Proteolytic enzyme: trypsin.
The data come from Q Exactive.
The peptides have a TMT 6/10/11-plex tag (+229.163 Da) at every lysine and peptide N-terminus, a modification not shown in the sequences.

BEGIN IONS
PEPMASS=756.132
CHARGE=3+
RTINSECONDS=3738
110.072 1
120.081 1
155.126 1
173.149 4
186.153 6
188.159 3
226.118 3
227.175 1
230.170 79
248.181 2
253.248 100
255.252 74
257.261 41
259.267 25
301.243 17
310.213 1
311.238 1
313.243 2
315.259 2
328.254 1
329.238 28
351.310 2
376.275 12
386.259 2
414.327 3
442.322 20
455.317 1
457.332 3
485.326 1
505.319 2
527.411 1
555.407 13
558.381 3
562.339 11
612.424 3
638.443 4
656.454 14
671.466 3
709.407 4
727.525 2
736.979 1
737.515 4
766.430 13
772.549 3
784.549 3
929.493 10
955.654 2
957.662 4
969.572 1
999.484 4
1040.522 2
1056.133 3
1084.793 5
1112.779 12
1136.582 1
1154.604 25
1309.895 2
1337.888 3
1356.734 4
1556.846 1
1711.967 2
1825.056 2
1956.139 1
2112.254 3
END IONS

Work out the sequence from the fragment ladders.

The neutral mass of the precursor (m/z 756.132, 3+) is 2265.374 Da.

y-ion ladder, read starting at the C-terminus, from H2O plus a proton (19.018):
y1 376.275: +357.257 = K(+229.16)
y2 505.319: +129.044 = E
y3 562.339: +57.020 = G
y4 709.407: +147.068 = F
y5 766.430: +57.023 = G
y6 929.493: +163.063 = Y
y8 1154.604: +225.111 = a gap consistent with P + Q
y 1711.967: +557.363 = a stretch of undetermined residues
y 1825.056: +113.089 = L/I
Whole peptide (MH+) minus the last y ion: 441.33 = a gap consistent with L/I + V, after taking off the terminal +229.16

b ladder, read from the N-terminal end, beginning with a proton (1.007):
b1 329.238: +328.231 = V with the terminal +229.16
b2 442.322: +113.084 = L/I
b3 555.407: +113.085 = L/I
b4 656.454: +101.047 = T
b6 1112.779: +456.325 = a gap consistent with K(+229.16) + V
b8 1337.888: +225.109 = a gap consistent with P + Q

What the steps support is VLLT<gap 456.325><gap 225.109>YGFGEK; they leave the rest open. I and L are not distinguished.

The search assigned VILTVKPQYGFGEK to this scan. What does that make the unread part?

VK[TMT6plex] accounts for the 456.325 gap (calc. 456.326).
PQ accounts for the 225.109 gap (calc. 225.111).
The whole peptide comes to 2265.371 Da, against 2265.374 measured.

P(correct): 99%
Matched peaks: 376.275 y1, 505.319 y2, 562.339 y3, 709.407 y4, 766.430 y5, 929.493 y6, 1154.604 y8, 1711.967 y11, 1825.056 y12, 969.572 y13^2, 329.238 b1, 442.322 b2, 555.407 b3, 656.454 b4, 1112.779 b6, 1337.888 b8, 1040.522 y7-NH3, 1136.582 y8-H2O, 638.443 b4-H2O, 737.515 b5-H2O, 301.243 a1, 414.327 a2, 527.411 a3, 1309.895 a8, 558.381 internal-TVK, 671.466 internal-LTVK, 120.081 Imm-F, 230.170 cleaved tag